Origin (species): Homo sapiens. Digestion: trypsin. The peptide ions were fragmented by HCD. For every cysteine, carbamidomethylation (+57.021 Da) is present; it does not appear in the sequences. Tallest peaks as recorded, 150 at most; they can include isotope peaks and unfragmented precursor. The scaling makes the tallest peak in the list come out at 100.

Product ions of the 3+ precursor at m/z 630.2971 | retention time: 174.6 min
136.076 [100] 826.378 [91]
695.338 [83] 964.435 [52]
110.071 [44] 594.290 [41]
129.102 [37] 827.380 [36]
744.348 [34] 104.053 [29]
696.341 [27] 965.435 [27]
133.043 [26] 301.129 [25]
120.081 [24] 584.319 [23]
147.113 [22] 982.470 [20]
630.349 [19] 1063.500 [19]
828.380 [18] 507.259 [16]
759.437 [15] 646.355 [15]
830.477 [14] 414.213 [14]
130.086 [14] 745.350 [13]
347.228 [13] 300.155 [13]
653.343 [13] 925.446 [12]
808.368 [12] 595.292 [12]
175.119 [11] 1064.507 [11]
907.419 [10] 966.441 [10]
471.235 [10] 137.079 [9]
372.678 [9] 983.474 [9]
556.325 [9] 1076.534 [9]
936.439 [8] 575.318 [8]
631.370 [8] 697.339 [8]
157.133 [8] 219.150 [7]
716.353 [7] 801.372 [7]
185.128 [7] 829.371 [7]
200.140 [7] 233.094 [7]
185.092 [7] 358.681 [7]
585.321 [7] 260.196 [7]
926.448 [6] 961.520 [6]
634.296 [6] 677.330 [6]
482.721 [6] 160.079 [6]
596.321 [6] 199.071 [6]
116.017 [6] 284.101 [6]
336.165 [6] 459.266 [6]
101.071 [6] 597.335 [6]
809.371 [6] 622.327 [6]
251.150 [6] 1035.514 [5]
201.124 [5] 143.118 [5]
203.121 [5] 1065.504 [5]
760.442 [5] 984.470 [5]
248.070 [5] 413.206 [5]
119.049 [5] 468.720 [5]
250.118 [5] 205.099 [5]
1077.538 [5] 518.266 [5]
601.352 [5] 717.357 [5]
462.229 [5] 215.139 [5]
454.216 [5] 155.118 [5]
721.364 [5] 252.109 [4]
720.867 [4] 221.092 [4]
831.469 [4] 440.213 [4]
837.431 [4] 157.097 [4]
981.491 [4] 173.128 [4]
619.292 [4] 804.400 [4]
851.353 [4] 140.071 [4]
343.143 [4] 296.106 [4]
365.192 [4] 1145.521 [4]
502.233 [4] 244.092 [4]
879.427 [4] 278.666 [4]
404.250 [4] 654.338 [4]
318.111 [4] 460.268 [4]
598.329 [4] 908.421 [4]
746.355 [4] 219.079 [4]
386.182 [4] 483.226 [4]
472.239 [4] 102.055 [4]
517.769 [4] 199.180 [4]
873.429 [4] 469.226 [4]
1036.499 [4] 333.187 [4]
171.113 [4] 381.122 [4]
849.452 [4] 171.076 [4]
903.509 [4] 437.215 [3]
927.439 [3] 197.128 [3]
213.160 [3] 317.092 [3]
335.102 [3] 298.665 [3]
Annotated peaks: Imm-M at 104.053, Imm-H at 110.071, y1-H2O at 129.102, y1-NH3 at 130.086, Imm-C(cam) at 133.043, Imm-Y at 136.076, Imm-Y isotope at 137.079, int. LG-CO at 143.118, y1 at 147.113, int. GV at 157.097, int. LG at 171.113, int. SL-CO at 173.128, int. SL at 201.124, int. MT-CO at 205.099, int. YG at 221.092, int. MT at 233.094, int. SC at 248.070, int. HL at 251.150, y2 at 260.196, b2 at 301.129, int. SCS-H2O at 317.092, int. SCS at 335.102, y3 at 347.228, b6^2+ at 372.678, int. CYG at 381.122, b3 at 414.213, b4 at 471.235, b4 isotope at 472.239, b8^2+ at 482.721, b8^2+ isotope at 483.226, y4 at 507.259, a5 at 556.325, b5 at 584.319, b5 isotope at 585.321, y5 at 594.290, y5 isotope at 595.292, y6-H2O at 677.330, y6 at 695.338, y6 isotope at 696.341, y6 2nd isotope at 697.339, a6 at 716.353, a6 isotope at 717.357, b6 at 744.348, b6 isotope at 745.350, b6 2nd isotope at 746.355, y7-H2O at 808.368, y7-H2O isotope at 809.371, y7 at 826.378, y7 isotope at 827.380, y7 2nd isotope at 828.380, b7 at 907.419, b7 isotope at 908.421, y8 at 925.446, y8 isotope at 926.448, a8 at 936.439, b8 at 964.435, b8 isotope at 965.435, b8 2nd isotope at 966.441, y9 at 982.470, y9 isotope at 983.474, y9 2nd isotope at 984.470, b9 at 1063.500, b9 isotope at 1064.507, b9 2nd isotope at 1065.504, y10 at 1145.521
Putative peptide: YHLGLCYGVMTSCSLK 0.99
Modifications: only the fixed ones; Calculated mass: 1887.8681 Da; Explained intensity: 69%; Bond coverage: 14 of 15; From protein: Prostate and testis expressed protein 2 (PATE2, Q6UY27); Position in protein: 37-52; Organism: Homo sapiens; Precursor neutral mass: 1887.869 Da; Stretches of unproven order: Y1-H2